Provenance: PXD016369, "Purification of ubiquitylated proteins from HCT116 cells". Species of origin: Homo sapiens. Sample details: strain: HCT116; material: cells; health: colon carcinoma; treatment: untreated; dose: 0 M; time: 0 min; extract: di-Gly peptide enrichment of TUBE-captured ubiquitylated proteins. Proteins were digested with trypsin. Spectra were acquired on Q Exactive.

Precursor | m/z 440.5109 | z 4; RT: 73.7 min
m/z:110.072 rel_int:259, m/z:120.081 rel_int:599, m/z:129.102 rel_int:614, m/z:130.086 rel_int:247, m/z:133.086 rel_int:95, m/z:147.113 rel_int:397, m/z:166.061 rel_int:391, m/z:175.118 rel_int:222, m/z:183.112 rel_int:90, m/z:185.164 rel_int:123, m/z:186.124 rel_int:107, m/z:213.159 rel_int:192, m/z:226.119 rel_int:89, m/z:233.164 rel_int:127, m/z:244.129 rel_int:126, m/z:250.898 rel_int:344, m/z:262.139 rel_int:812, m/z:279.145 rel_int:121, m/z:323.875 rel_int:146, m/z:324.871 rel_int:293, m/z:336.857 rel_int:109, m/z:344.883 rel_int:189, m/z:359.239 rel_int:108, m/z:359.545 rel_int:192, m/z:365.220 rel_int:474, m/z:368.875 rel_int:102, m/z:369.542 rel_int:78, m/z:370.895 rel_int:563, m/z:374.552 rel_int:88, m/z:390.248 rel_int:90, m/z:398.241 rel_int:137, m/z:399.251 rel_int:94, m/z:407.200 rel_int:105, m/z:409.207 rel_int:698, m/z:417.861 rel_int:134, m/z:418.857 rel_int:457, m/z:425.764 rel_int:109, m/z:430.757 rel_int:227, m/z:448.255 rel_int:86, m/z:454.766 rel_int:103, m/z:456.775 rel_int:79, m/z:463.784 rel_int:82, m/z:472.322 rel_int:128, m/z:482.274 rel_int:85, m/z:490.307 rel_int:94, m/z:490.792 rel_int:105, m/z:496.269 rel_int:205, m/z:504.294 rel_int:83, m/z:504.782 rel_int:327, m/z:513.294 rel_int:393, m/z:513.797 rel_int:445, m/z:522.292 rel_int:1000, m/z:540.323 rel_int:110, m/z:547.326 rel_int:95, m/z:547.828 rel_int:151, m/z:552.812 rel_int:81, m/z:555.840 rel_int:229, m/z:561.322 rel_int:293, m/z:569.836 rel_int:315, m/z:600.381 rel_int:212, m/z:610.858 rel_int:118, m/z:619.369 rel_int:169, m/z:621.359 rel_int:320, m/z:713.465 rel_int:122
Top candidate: GKVRDKLNNLVLFDK (confidence 99%)
Mods: none; Error: -0.4 ppm; Matched intensity: 51%; Bond coverage: 8 of 14; Protein's organism: Homo sapiens; Stretches of unproven order: G1-K2, V3-L7
Fragment matches: 522.292 (y4+) | 262.139 (y2+) | 409.207 (y3+) | 129.102 (y1-H2O+) | 120.081 (F immonium) | 513.797 (b9++ isotope) | 147.113 (y1+) | 513.294 (b9++) | 504.782 (b9-NH3++) | 621.359 (y5+) | 569.836 (b10++) | 561.322 (b10-NH3++) | 130.086 (y1-NH3+) | 213.159 (LV internal) | 619.369 (b11++) | 244.129 (y2-H2O+) | 185.164 (LV-CO internal) | 610.858 (b11-NH3++) | 186.124 (b2+) | 399.251 (b7++) | 390.248 (b7-H2O++) | 504.294 (b9-H2O++)